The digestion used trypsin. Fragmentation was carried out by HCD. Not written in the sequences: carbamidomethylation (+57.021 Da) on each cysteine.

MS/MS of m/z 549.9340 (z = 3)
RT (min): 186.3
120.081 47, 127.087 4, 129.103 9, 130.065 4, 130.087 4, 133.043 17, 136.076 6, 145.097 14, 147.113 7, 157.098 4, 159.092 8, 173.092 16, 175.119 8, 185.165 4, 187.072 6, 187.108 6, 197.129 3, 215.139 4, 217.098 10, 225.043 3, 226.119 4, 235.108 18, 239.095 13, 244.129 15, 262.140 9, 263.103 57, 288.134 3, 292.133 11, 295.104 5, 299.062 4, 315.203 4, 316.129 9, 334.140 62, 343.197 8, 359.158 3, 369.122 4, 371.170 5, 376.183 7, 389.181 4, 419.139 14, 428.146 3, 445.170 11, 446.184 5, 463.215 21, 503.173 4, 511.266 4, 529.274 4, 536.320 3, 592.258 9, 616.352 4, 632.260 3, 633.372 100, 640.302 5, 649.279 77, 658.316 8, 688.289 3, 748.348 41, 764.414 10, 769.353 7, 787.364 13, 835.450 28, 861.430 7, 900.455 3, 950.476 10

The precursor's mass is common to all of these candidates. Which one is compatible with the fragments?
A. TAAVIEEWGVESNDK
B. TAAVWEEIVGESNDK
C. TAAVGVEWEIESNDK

The answer is B. How many b and y ions match? 10 for A, 15 for B and 8 for C.

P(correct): 0.99
Matched peaks: y1 at 147.11; y2 at 262.14; y3 at 376.18; y4 at 463.22; y5 at 592.26; y6 at 649.28; y7 at 748.35; y8 at 861.43; b2 at 173.09; b3 at 244.13; b4 at 343.20; b5 at 529.27; b6 at 658.32; b7 at 787.36; b8 at 900.46; y1-H2O at 129.10; y1-NH3 at 130.09; y3-NH3 at 359.16; y4-NH3 at 446.18; b3-H2O at 226.12; b5-H2O at 511.27; b7-H2O at 769.35; a2 at 145.10; a4 at 315.20; internal WEE at 445.17; imm W at 159.09